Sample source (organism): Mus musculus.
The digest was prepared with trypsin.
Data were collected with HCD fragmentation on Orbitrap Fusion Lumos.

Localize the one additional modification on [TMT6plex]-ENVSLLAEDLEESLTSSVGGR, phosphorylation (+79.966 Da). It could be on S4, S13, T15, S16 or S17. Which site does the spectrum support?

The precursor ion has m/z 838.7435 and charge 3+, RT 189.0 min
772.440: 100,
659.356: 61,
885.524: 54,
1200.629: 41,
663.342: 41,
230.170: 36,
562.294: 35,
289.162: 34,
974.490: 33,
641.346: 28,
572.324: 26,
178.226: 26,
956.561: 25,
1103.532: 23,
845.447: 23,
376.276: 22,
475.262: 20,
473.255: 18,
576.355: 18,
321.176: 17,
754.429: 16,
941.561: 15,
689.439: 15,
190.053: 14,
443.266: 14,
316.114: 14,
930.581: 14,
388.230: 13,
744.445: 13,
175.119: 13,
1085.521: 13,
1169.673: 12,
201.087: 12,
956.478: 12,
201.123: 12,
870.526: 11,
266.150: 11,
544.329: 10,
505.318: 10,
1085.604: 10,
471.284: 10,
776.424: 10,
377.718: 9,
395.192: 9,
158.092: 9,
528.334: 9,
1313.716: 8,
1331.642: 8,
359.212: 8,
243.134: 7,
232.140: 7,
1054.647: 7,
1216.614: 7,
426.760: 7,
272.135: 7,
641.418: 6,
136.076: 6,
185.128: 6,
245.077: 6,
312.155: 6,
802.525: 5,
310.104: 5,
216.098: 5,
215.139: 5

Localization to S13 is in line with y7 at 663.342 and y8 at 776.424; localization to T15 is not. The ion evidence from y6 at 562.294, y7 at 663.342 and y8 at 776.424 matches a modified S13 and not a modification on S16. Ion(s) y5 at 475.262, y6 at 562.294 and y7 at 663.342: match for S13, no match for S17. The site turns out to be S13: [TMT6plex]-ENVSLLAEDLEES[Phospho]LTSSVGGR.

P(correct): 99%
Identified fragments:
| m/z | ion |
|---|---|
| 158.092 | y1-NH3 |
| 175.119 | y1 |
| 185.128 | int. LA |
| 201.087 | int. AE |
| 201.123 | int. SL |
| 215.139 | int. LT |
| 230.170 | tag ion |
| 232.140 | y2 |
| 243.134 | int. LE |
| 245.077 | int. ED |
| 272.135 | y3-NH3 |
| 289.162 | y3 |
| 316.114 | int. AED |
| 359.212 | b1 |
| 388.230 | y4 |
| 473.255 | b2 |
| 475.262 | y5 |
| 544.329 | a3 |
| 562.294 | y6 |
| 572.324 | b3 |
| 641.346 | b4-H2O |
| 659.356 | b4 |
| 663.342 | y7 |
| 744.445 | a5 |
| 754.429 | b5-H2O |
| 772.440 | b5 |
| 776.424 | y8 |
| 845.447 | y9-H3PO4 |
| 885.524 | b6 |
| 956.561 | b7 |
| 974.490 | y10-H3PO4 |
| 1085.604 | b8 |
| 1103.532 | y11-H3PO4 |
| 1200.629 | b9 |
| 1216.614 | y12-H3PO4 |
| 1313.716 | b10 |
| 1331.642 | y13-H3PO4 |